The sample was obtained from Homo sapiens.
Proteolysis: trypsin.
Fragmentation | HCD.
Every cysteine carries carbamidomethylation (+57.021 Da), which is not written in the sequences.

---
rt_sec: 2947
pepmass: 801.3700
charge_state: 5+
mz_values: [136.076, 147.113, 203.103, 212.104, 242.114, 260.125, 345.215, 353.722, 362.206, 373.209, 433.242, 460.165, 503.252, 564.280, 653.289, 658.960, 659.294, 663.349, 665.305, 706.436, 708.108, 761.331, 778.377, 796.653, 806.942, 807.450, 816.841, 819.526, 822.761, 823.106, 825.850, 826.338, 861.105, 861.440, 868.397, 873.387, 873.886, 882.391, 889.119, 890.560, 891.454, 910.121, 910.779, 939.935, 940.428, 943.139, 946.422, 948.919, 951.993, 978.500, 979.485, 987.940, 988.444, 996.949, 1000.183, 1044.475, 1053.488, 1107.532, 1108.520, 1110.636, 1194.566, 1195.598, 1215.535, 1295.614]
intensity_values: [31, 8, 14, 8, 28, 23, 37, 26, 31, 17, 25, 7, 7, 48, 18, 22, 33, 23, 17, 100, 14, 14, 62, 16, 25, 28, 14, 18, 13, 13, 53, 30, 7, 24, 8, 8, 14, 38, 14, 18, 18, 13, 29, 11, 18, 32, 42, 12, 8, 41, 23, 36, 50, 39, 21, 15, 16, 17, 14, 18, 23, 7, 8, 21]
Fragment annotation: y1 +K at 147.113, y3 +SQ at 362.206, y4 +A at 433.242, y5 +M at 564.280, y6 +V at 663.349, y7 +D at 778.377, y8 +L at 891.454, y9 +S at 978.500, y10 +E at 1107.532, y11 +S at 1194.566, y12 +T at 1295.614, y18++ at 948.919, b4 at 460.165, b13++ at 761.331, b14++ +E at 825.850, b15++ +L at 882.391, b16++ +Q at 946.422, b17++ +T at 996.949, b18++ +I at 1053.488, y18-H2O++ at 939.935, y18-NH3++ at 940.428, b8-H2O at 988.444, b14-H2O++ at 816.841, b15-H2O++ at 873.387, b15-NH3++ at 873.886, b17-H2O++ at 987.940, b18-H2O++ at 1044.475, b19-H2O++ at 1108.520, int. ATS-H2O at 242.114, int. ATS at 260.125
Candidate: EDNTFKDRPSESDELQTIQEDSAATSESLDVMASQK via the M+1 peak
Match probability: 90%
Alternative assignments: n/a
PTMs: none | Elemental formula: C163H261N45O70S | Share of listed intensity explained: 52% | Species: Homo sapiens | Precursor neutral mass: 4001.814 Da (M+1 peak) | Stretches of unproven order: E1-T4, F5-D13, Q19-A24, S34-Q35